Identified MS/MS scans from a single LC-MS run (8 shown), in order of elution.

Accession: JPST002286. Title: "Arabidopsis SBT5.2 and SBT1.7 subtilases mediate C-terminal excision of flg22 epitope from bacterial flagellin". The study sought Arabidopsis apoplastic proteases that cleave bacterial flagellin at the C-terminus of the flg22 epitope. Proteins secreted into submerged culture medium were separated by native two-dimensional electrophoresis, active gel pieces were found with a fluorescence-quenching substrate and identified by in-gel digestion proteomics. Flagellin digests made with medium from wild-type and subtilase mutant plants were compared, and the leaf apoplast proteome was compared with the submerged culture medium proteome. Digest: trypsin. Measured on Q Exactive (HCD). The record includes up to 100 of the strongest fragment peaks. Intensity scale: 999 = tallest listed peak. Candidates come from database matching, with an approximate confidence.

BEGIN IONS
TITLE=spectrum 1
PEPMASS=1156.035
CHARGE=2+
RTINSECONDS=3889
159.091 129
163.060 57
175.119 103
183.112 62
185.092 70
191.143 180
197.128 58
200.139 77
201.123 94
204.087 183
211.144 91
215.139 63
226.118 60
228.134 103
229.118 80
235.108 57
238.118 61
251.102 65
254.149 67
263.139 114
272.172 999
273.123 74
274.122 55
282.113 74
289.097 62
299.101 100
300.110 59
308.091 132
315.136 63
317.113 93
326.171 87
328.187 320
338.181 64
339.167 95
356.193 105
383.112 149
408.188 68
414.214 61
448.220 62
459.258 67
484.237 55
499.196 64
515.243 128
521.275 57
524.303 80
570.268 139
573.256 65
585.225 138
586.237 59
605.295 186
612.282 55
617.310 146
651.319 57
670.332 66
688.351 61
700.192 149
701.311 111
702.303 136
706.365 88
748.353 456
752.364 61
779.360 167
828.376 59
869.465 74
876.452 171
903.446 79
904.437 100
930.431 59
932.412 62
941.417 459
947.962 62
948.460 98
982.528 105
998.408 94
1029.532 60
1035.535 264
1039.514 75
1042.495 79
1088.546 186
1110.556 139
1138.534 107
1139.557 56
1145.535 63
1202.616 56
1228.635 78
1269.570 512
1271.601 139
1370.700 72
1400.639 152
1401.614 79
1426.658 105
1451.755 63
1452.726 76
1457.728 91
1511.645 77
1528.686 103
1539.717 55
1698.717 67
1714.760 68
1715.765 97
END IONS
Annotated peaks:
175.119 y1
272.172 y2
573.256 y5
702.303 y6
930.431 y8
1269.570 y12
1400.639 y13
1528.686 y14
1714.760 y15
229.118 b2
1042.495 b9
1139.557 b10
1511.645 y14-NH3
201.123 a2
228.134 internal GGI
326.171 internal DIP
356.193 internal QGGI
570.268 internal PSAWQ
701.311 internal PSAWQM
159.091 immonium W
1715.765 y15 iso1
What it could be:
1) LDIPSAWQMPQGGIDEGEDPR, 0.99
Mods: none | Residues whose order the peaks leave open: L1-D2, I3-A6, Q11-G13, I14-D15, G17-D19

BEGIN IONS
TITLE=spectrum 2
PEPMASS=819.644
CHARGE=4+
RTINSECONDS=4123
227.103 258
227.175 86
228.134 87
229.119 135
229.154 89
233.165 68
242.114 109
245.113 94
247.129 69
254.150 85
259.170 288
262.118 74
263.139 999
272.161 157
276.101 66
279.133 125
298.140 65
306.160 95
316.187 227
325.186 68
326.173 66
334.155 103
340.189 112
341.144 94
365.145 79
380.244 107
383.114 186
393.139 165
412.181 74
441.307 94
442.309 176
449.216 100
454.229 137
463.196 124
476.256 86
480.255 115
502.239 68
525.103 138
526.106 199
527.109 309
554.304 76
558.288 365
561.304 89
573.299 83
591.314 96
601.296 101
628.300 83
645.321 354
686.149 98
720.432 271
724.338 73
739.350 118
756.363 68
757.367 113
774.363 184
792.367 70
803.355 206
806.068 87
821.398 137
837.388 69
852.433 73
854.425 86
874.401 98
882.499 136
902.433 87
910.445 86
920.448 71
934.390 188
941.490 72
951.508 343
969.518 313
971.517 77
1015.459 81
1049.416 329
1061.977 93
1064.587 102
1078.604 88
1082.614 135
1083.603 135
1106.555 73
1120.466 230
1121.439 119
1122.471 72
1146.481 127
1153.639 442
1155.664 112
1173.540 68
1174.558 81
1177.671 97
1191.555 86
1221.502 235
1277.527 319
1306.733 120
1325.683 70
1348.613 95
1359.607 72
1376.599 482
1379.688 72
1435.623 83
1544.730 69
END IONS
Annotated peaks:
558.288 y5
645.321 y6
774.363 y7
934.390 y8
1049.416 y9
1120.466 y10
1221.502 y11
1435.623 y13
1061.977 y19++
554.304 b5
882.499 b9
969.518 b10
1082.614 b11
1153.639 b12
628.300 y6-NH3
756.363 y7-H2O
951.508 b10-H2O
476.256 b10-H2O++
1064.587 b11-H2O
254.150 internal TGL-H2O
272.161 internal TGL
298.140 internal APE
340.189 internal PEI
341.144 internal PNE
412.181 internal PNEA
454.229 internal PEIN
601.296 internal PEINF
What it could be:
1) LVGFHGTGLSIAPEINFSDVTADC[+57.0215]ESPNEAK, 0.90
Mods: carbamidomethylation on C24 | Residues whose order the peaks leave open: L1-H5, G6-L9, P13-S18, D19-V20, P27-K31

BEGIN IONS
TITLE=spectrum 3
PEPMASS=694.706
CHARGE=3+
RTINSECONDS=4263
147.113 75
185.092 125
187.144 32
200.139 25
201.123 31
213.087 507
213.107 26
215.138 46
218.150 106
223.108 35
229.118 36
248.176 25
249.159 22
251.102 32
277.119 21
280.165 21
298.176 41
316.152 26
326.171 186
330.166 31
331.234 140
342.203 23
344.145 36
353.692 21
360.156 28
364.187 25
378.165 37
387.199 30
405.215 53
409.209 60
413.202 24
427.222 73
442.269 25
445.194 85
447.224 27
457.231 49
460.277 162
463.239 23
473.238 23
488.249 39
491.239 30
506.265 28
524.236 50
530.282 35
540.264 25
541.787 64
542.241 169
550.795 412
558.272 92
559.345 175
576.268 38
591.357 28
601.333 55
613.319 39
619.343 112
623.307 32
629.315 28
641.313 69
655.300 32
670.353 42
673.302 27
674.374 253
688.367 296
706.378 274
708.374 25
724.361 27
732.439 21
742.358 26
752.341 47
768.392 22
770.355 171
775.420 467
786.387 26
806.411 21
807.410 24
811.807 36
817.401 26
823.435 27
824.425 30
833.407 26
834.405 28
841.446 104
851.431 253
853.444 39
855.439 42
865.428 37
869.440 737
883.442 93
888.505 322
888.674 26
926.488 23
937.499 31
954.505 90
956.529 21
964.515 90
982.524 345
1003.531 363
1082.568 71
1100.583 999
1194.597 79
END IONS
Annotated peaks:
147.113 y1
218.150 y2
331.234 y3
460.277 y4
559.345 y5
674.374 y6
775.420 y7
888.505 y8
1003.531 y9
1100.583 y10
550.795 y10++
405.215 b3
506.265 b4
619.343 b5
706.378 b6
353.692 b6++
869.440 b7
982.524 b8
1194.597 b10
200.139 y2-H2O
201.123 y2-NH3
442.269 y4-H2O
1082.568 y10-H2O
541.787 y10-H2O++
387.199 b3-H2O
488.249 b4-H2O
601.333 b5-H2O
688.367 b6-H2O
851.431 b7-H2O
964.515 b8-H2O
248.176 a2
841.446 a7
185.092 internal PD-CO
187.144 internal TL-CO
213.087 internal PD
215.138 internal TL
223.108 internal SY-CO
229.118 internal DL
251.102 internal SY
277.119 internal FE
316.152 internal TDV
326.171 internal LPD
330.166 internal DLT
342.203 internal VEL
344.145 internal DVE
360.156 internal FET-H2O
364.187 internal LSY
378.165 internal FET
427.222 internal PDLT
445.194 internal DLTD
457.231 internal DVEL
641.313 internal PDLTDV
What it could be:
1) KFETLSYLPDLTDVELAK, 0.99
Mods: none | Residues whose order the peaks leave open: K1-E3

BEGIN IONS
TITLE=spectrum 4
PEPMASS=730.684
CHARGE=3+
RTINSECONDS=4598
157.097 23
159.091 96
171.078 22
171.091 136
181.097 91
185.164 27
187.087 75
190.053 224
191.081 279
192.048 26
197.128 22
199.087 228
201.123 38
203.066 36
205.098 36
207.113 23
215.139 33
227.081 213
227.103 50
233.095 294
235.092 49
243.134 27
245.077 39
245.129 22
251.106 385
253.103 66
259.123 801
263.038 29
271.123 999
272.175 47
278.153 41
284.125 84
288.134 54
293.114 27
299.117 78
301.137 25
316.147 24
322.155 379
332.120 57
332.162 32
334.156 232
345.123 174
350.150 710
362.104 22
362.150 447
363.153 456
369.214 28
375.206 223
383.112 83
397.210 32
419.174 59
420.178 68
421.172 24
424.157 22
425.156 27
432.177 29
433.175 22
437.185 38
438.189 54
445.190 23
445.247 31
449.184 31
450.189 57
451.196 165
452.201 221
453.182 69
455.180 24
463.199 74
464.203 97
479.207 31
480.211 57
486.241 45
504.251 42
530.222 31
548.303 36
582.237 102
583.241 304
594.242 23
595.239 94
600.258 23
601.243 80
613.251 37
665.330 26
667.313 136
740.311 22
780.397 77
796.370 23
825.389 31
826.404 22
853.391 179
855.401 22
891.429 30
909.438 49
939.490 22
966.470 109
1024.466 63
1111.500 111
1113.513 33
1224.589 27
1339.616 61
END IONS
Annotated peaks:
278.153 y2
375.206 y3
504.251 y4
667.313 y5
334.156 y5++
780.397 y6
909.438 y7
1024.466 y8
1111.500 y9
1224.589 y10
445.247 b4
665.330 b6
796.370 b7
853.391 b8
966.470 b9
486.241 y4-H2O
891.429 y7-H2O
What it could be:
1) IPYAYGMGLISDEIYEPMK, 0.90
Mods: none | Residues whose order the peaks leave open: I1-A4, Y5-G6, M18-K19

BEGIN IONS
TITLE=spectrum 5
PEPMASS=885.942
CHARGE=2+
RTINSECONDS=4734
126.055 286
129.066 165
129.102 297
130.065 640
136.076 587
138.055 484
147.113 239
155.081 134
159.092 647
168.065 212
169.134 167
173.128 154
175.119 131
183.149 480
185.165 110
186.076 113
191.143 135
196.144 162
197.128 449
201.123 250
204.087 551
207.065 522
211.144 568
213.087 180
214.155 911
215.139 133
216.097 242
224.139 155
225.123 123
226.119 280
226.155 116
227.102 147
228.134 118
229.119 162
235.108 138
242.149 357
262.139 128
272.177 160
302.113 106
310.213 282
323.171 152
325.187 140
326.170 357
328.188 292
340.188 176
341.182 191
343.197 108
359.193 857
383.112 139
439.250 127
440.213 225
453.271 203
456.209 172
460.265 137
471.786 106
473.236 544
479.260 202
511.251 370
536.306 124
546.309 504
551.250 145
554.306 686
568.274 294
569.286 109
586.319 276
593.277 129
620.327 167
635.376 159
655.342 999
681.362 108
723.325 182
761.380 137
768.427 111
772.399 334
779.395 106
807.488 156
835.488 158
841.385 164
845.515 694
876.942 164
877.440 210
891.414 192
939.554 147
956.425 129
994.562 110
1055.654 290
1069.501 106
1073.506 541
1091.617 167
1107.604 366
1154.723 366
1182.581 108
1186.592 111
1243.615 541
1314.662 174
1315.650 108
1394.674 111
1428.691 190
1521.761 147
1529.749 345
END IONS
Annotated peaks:
147.113 y1
262.139 y2
359.193 y3
473.236 y4
586.319 y5
772.399 y6
1073.506 y8
1186.592 y9
1243.615 y10
1314.662 y11
1428.691 y12
1529.749 y13
242.149 b2
343.197 b3
129.102 y1-H2O
341.182 y3-H2O
456.209 y4-NH3
224.139 b2-H2O
225.123 b2-NH3
325.187 b3-H2O
326.170 b3-NH3
440.213 b4-NH3
511.251 b5-NH3
568.274 b6-NH3
681.362 b7-NH3
1394.674 b12-H2O
214.155 a2
876.942 prec-H2O++
877.440 prec-NH3++
159.092 immonium W
What it could be:
1) QITNAGLWDWLNPDK, 0.99
Mods: none | Residues whose order the peaks leave open: Q1-I2, W8-D9

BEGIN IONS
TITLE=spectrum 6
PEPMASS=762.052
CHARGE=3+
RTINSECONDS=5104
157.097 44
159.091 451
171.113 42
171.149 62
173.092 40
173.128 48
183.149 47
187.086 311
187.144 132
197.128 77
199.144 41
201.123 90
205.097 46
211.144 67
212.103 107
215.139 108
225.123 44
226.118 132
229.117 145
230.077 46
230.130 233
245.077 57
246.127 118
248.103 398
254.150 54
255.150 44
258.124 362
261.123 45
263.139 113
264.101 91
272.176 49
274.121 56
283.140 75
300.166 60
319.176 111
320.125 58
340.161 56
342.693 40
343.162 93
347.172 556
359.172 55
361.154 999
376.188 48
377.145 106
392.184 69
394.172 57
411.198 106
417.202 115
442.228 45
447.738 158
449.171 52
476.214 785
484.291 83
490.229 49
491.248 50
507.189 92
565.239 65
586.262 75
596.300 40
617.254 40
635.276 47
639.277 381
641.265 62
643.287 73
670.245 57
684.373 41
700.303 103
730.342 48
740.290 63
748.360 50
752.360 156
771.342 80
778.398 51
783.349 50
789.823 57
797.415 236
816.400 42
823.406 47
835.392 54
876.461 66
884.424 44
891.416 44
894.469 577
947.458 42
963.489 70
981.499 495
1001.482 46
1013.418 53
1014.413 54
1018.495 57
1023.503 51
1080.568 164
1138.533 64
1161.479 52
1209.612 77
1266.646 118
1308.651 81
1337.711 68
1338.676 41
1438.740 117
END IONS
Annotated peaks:
484.291 y4
797.415 y7
894.469 y8
447.738 y8++
981.499 y9
491.248 y9++
1080.568 y10
1266.646 y11
1438.740 y13
258.124 b2
947.458 b8
1018.495 b9
596.300 y5-NH3
876.461 y8-H2O
963.489 y9-H2O
1001.482 b9-NH3
230.130 a2
343.162 internal NDL
359.172 internal TAW
377.145 internal FND
442.228 internal NDLV
490.229 internal FNDL
159.091 immonium W
What it could be:
1) AWFNDLVTAWVSPPSEHTVK, 0.90
Mods: none | Residues whose order the peaks leave open: A1-W2, F3-V7, P14-E16, H17-K20

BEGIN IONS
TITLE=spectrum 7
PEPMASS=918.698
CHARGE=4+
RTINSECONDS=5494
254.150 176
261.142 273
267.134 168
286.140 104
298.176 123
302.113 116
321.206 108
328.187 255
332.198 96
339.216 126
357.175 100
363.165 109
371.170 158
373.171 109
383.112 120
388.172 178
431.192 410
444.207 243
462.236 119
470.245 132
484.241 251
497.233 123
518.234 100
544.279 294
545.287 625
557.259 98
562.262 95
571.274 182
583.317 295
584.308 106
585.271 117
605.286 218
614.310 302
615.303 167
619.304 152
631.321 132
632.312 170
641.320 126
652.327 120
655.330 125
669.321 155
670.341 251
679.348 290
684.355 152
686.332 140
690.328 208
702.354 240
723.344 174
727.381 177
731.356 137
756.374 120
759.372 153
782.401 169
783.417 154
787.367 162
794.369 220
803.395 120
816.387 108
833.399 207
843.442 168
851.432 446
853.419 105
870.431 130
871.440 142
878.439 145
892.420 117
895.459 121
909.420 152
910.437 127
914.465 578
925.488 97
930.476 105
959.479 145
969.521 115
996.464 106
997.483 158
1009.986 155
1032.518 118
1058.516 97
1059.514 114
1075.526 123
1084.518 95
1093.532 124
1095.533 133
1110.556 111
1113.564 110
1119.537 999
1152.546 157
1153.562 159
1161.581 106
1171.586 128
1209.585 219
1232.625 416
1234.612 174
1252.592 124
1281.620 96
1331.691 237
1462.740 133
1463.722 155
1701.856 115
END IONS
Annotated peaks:
679.348 y5
794.369 y6
1119.537 y9
1232.625 y10
1331.691 y11
1462.740 y12
1701.856 y15
851.432 y15++
959.479 y17++
1009.986 y18++
1152.546 y21++
371.170 b4
518.234 b5
631.321 b6
702.354 b7
833.399 b8
996.464 b9
723.344 y12-NH3++
684.355 b7-H2O
286.140 internal DGI
332.198 internal FLA
470.245 internal PAAMV
What it could be:
1) GGQQFLAMYSSVVDGITTDPAAMVLPLDDHMVHR, 0.90
Mods: none | Residues whose order the peaks leave open: G1-Q4, S10-V13, D14-I16, T18-D19, P20-A22, P26-D28, H30-R34

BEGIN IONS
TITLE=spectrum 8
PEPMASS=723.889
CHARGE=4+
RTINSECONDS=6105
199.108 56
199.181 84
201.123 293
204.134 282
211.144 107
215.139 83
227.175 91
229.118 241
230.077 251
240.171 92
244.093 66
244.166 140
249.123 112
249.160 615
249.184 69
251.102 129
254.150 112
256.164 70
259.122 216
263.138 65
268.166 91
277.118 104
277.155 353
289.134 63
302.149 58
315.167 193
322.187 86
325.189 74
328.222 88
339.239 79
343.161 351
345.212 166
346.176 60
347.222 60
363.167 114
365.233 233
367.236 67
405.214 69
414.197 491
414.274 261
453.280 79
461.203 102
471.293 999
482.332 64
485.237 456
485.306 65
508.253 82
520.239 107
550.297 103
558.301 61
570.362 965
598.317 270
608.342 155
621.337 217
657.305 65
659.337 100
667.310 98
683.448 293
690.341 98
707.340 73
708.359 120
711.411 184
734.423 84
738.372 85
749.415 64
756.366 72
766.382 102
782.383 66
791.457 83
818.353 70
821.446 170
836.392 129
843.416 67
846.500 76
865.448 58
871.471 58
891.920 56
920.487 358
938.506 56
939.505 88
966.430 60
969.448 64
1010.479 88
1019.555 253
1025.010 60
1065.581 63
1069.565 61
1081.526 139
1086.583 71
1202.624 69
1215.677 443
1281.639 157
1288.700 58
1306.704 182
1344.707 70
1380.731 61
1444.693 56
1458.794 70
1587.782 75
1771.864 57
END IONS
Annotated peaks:
204.134 y2
414.274 y4
471.293 y5
570.362 y6
683.448 y7
846.500 y8
1306.704 y12
277.155 b2
405.214 b4
520.239 b5
667.310 b6
766.382 b7
1288.700 y12-H2O
1202.624 b22-H2O++
249.160 a2
244.093 internal AGD
254.150 internal VGP
268.166 internal GPI
322.187 internal LAH
325.189 internal GPIG
346.176 internal PFT
367.236 internal LVGP
461.203 internal PFTD
What it could be:
1) YLAGDFVSLADLAHLPFTDYLVGPIGK, 0.90
Mods: none | Residues whose order the peaks leave open: Y1-L2, A3-G4, S8-L15, P16-D19, P24-I25, G26-K27